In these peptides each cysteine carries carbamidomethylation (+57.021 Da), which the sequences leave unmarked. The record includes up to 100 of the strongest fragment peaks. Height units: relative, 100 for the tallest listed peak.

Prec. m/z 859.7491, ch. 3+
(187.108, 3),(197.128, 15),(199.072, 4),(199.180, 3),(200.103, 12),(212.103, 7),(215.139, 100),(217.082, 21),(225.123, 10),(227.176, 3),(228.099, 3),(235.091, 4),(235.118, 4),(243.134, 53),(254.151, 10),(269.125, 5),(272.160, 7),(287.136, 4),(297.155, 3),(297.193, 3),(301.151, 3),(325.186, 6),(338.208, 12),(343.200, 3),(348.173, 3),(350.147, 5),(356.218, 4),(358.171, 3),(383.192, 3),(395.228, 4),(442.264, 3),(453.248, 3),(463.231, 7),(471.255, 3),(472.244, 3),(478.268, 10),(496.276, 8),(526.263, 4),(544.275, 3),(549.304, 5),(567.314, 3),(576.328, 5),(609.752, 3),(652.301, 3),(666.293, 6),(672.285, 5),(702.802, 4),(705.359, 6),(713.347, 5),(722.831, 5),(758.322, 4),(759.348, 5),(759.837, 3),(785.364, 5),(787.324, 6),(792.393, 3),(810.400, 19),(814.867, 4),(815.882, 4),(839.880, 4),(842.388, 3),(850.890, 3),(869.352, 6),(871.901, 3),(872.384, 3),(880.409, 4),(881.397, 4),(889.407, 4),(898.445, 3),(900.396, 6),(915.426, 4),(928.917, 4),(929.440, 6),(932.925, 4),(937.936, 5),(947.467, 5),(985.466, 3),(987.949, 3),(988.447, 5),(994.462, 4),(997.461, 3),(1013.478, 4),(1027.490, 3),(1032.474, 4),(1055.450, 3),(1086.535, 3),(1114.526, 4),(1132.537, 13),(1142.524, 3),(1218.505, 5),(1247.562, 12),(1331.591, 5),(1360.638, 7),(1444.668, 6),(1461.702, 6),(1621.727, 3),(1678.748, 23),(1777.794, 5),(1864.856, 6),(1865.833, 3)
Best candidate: EILGTAQSVGCTIDGQHPHDIIES [secure]
Mods: only the fixed ones; Chemical formula: C108H173N31O40S; Mass error: +3.0 ppm; Matched intensity: 68%; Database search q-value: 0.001; Protein: Large ribosomal subunit protein uL11 (rpl-12, P61866); Protein positions: 131-154; Cleavage: one end was not made by the enzyme; Order not fixed by the main ion series: E1-I2, G4-T5, A6-Q7, G15-Q16, H19-I21, E23-S24
Peak annotations:
187.11,int. SV
199.18,int. IL-CO
200.10,int. AQ
215.14,a2
217.08,y2-H2O
225.12,b2-H2O
227.18,int. IL
235.09,y2
235.12,int. HP
243.13,b2
254.15,int. LGT-H2O
269.13,int. AQS-H2O
272.16,int. LGT
287.14,int. AQS
301.15,int. TAQ
338.21,b3-H2O
343.20,int. LGTA
348.17,y3
350.15,int. PHD
356.22,b3
358.17,int. GTAQ
395.23,b4-H2O
463.23,int. PHDI
496.28,b5-H2O
567.31,b6-H2O
705.36,int. PHDIIE
713.35,y6
722.83,y13-NH3²⁺
792.39,y7-H2O
810.40,y7
839.88,y15²⁺
880.41,y16-H2O²⁺
889.41,y16²⁺
929.44,y8-H2O
932.93,y17²⁺
947.47,y8
987.95,y18-H2O²⁺
988.45,y18-NH3²⁺
1032.47,y19²⁺
1114.53,y10-H2O
1132.54,y10
1247.56,y11
1360.64,y12
1444.67,y13-NH3
1461.70,y13
1621.73,y14
1678.75,y15
1777.79,y16
1864.86,b18

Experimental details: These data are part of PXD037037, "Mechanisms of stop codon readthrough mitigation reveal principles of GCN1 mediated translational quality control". The study covers Caenorhabditis elegans and Homo sapiens. The protease here was trypsin. The instrument was Q Exactive HF, and the fragmentation method was HCD.